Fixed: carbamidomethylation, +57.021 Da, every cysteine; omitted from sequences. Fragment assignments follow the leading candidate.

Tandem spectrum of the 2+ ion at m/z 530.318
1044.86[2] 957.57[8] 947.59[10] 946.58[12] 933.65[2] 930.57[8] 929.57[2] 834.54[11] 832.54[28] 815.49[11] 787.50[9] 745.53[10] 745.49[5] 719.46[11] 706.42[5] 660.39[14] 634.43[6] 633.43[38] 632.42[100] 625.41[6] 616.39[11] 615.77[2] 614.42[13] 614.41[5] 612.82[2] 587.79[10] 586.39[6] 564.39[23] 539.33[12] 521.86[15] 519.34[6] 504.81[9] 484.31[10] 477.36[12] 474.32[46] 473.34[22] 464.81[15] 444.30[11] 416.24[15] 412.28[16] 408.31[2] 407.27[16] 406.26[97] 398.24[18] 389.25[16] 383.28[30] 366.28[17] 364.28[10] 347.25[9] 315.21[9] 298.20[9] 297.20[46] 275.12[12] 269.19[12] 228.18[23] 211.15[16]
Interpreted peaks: y2 +HI 269.19 | y3 +H 406.26 | y4 +L 519.34 | y5 +L 632.42 | y6 +I 745.53 | y7 +S 832.54 | y8 +N 946.58 | b2 +LN 228.18 | b3 +S 315.21 | y3-NH3 389.25 | y5-H2O 614.42 | y8-NH3 929.57 | b2-NH3 211.15 | b3-H2O 297.20 | b8++ or y8-H2O++ 464.81 | y3 M+1 407.27 | y5 M+1 633.43
Leading candidate: LNSILLHHI, 99%
Formula: C49H82N14O12
Bond coverage: 7 of 8
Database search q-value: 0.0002
Protein: Vacuolar protein sorting-associated protein 1 (VPS1, P21576)
Protein's organism: Saccharomyces cerevisiae
Stretches of unproven order: H8-I9

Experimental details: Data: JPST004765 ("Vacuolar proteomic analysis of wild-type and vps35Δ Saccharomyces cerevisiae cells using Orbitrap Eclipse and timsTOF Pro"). Source organism: Saccharomyces cerevisiae. Recorded for this sample: strain: BY4741; material: isolated vacuoles; genotype: wild type; time: stationary phase. Peptides were produced with trypsin as the protease. MS2 resolution: low (0.5 m/z tolerance).